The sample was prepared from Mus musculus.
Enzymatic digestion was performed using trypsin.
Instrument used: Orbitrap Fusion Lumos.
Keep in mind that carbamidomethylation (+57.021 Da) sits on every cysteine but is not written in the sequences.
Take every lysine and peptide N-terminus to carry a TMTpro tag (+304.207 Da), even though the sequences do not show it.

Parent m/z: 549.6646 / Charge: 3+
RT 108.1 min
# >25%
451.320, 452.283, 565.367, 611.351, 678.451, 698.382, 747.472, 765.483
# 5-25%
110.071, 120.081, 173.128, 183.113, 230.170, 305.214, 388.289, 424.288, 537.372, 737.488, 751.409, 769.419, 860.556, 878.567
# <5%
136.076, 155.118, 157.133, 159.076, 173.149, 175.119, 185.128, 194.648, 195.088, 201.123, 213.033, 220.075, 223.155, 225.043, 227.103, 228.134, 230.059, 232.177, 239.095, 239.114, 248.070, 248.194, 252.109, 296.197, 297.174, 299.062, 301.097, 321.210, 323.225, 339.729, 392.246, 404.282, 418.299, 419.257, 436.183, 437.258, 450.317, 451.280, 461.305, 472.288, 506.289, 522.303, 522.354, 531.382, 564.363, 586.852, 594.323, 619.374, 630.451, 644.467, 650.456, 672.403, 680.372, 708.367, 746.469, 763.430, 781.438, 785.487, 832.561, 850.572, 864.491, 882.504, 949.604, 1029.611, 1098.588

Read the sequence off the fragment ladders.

Precursor m/z = 549.6646, charge = 3+, neutral mass = 1645.972 Da.

y ladder, starting at 19.018 for water plus a proton, read from the C-terminus:
y1 451.320: +432.302 = K(+304.21)
y2 611.351: +160.031 = C(+57.02)
y3 698.382: +87.031 = S
y4 769.419: +71.037 = A
y5 882.504: +113.085 = L/I
Gap between the last y ion and the whole peptide (MH+): 764.48 = a stretch of undetermined residues

b-ion ladder, read starting at the N-terminus, from a single proton (1.007):
b1 452.283: +451.276 = F with the terminal +304.21
b2 565.367: +113.084 = L/I
b3 678.451: +113.084 = L/I
b4 765.483: +87.032 = S
b5 878.567: +113.084 = L/I
b6 949.604: +71.037 = A
Remaining mass between the last b ion and MH+ - H2O: 679.36 = a stretch of undetermined residues

The spectrum matches FILSLASCK, whose calculated mass is 1645.972 Da. These steps cannot tell L from I.

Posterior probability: 99%
Identified fragments:
imm. F 120.08
internal LA-CO 157.13
internal AS 159.08
internal LS-CO 173.13
internal LS-H2O 183.11
internal LA 185.13
internal LS 201.12
internal SC-CO 220.08
internal SC-H2O 230.06
internal SC 248.07
whole tag 305.21
a1 424.29
y1 451.32
b1 452.28
a2 537.37
b2 565.37
y2-NH3 594.32
y2 611.35
a3 650.46
b3 678.45
y3-H2O 680.37
y3 698.38
a4 737.49
b4-H2O 747.47
y4-H2O 751.41
b4 765.48
y4 769.42
a5 850.57
b5-H2O 860.56
y5-H2O 864.49
b5 878.57
y5 882.50
b6 949.60